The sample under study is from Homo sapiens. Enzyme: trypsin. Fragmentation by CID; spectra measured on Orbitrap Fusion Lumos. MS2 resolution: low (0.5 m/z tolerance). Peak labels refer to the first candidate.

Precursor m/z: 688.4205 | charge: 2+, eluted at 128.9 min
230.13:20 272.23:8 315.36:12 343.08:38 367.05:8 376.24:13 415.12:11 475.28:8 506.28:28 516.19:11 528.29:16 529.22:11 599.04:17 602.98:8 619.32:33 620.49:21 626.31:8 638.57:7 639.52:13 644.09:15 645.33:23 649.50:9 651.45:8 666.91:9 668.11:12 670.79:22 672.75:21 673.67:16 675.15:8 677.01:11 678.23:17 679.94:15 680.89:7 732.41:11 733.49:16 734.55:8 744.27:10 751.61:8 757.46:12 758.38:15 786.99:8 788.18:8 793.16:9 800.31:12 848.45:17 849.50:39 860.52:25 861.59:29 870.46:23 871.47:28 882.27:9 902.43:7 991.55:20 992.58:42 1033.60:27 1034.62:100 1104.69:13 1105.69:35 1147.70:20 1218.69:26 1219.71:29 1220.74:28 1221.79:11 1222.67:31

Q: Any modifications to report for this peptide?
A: The answer is yes: a TMT 6/10/11-plex tag on the N-terminus.

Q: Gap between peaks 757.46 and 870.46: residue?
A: It works out to 113.00, which fits leucine or isoleucine (L/I) (residue mass 113.08).

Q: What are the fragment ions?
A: b1+ = 343.08, b3+ = 619.32, b2+ = 506.28, y8+ = 1033.60, b5+ = 860.52, y7+ = 870.46, b6+ = 991.55, b7+ = 1104.69, y6+ = 757.46, b4+ = 732.41, y4+ = 516.19, y2+ = 272.23

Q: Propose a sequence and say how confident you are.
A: [+229.1629]-LYLIQMIPR [99%]

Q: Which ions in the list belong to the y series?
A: y2, y4, y6, y7 and y8.

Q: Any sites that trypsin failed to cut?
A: There are none.

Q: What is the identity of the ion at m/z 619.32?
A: The annotation at m/z 619.32 is b3+, which stands for the first 3 residues (LYL), charge 1+.